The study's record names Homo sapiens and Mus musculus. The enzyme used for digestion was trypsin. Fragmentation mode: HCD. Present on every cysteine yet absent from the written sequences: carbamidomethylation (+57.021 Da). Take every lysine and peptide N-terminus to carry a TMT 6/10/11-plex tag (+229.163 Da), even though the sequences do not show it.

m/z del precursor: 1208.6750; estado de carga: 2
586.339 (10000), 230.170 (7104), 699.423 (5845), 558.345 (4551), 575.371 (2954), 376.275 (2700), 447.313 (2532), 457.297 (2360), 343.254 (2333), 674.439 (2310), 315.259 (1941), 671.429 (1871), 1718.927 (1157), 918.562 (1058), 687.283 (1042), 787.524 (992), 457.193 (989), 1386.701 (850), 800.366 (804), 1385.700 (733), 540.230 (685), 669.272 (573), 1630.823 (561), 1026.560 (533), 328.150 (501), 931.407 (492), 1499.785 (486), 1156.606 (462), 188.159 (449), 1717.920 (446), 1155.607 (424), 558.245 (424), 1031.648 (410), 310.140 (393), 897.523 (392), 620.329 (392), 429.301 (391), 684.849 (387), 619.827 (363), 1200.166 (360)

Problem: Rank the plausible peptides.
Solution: INELPTEETEIMIVQAK
How sure: 0.99
Also possible: nothing close

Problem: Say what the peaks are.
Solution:
230.170,tag ion
310.140,internal-PTE-H2O
315.259,a(1)
328.150,internal-PTE
343.254,b(1)
376.275,y(1)
429.301,a(2)
447.313,y(2)
457.193,internal-PTEE
457.297,b(2)
558.345,a(3)
575.371,y(3)
586.339,b(3)
671.429,a(4)
674.439,y(4)
687.283,internal-PTEETE
699.423,b(4)
787.524,y(5)
897.523,b(6)
918.562,y(6)
1026.560,b(7)
1031.648,y(7)
1155.607,b(8)
1156.606,b(8) 13C
1200.166,prec-NH3++
1385.700,b(10)
1386.701,b(10) 13C
1717.920,y(13)